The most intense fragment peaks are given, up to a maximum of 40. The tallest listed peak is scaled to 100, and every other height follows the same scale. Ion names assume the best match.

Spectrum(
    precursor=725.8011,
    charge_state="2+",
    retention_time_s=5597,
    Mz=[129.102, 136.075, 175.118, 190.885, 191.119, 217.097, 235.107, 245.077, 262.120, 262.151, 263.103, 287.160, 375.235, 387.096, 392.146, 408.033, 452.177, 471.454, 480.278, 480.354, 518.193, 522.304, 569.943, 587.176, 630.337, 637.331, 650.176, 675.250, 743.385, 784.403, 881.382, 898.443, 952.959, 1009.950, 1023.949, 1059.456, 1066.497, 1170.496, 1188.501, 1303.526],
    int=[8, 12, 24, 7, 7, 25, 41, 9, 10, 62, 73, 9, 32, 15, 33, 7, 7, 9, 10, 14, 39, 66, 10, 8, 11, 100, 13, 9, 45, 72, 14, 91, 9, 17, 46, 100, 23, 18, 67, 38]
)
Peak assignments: y1 = 175.118, y2 = 262.151, y3 = 375.235, y4 = 522.304, y5 = 637.331, y6 = 784.403, y7 = 898.443, y8 = 1059.456, y9 = 1188.501, y10 = 1303.526, b2 = 263.103, b3 = 392.146, y9-18 = 1170.496, b5-17 = 650.176, a2 = 235.107, DE internal = 245.077, NF internal = 262.120
Rank 1: FDEC(+58.01)NFDFISR
Confidence: 99%
Mods: carboxymethylation on C4
Formula: C64H87N15O22S
Species: Sus scrofa
Residues the ladder does not order: none

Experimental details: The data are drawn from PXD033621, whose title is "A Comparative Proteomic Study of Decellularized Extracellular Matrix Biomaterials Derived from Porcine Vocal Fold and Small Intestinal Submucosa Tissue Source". The sample under study is from Sus scrofa. Sample details: material: small intestinal submucosa; treatment: decellularized (commercial). Enzyme: trypsin. The peptides were measured on Orbitrap Fusion.